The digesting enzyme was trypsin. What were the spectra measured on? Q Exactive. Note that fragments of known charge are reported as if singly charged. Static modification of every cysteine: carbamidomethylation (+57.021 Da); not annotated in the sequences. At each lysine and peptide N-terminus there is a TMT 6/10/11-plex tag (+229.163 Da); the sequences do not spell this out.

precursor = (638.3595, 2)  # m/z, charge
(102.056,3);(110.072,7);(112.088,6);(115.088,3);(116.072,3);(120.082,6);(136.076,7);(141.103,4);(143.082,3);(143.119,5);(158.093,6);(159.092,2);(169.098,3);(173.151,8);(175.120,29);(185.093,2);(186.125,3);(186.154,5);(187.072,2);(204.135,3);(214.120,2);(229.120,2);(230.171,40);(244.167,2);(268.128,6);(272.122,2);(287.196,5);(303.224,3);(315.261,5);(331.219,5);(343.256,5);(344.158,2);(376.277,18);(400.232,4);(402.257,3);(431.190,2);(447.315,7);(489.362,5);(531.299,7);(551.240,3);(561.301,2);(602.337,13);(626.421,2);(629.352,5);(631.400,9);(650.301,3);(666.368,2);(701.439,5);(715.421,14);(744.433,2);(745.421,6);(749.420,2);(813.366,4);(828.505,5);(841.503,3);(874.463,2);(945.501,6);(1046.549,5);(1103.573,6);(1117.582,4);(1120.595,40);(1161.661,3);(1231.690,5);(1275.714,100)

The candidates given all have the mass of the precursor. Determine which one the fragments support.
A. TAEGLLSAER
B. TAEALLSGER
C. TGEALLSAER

B, which is TAEALLSGER. b and y ions matched in the spectrum: 7 for A, 11 for B and 3 for C.

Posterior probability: 0.99
Fragment matches: p (1275.71), intact tag (230.17), y1 (175.12), b5 (715.42), b4 (602.34), b3 (531.30), y7 (745.42), Imm-R-NH3 (112.09), y1-NH3 (158.09), y9 (945.50), b1 (331.22), p-H2O++ (629.35), b6 (828.51), b2 (402.26), a1 (303.22), Imm-E (102.06), y8 (874.46), y4-NH3 (431.19), y5 (561.30), y3-NH3 (344.16)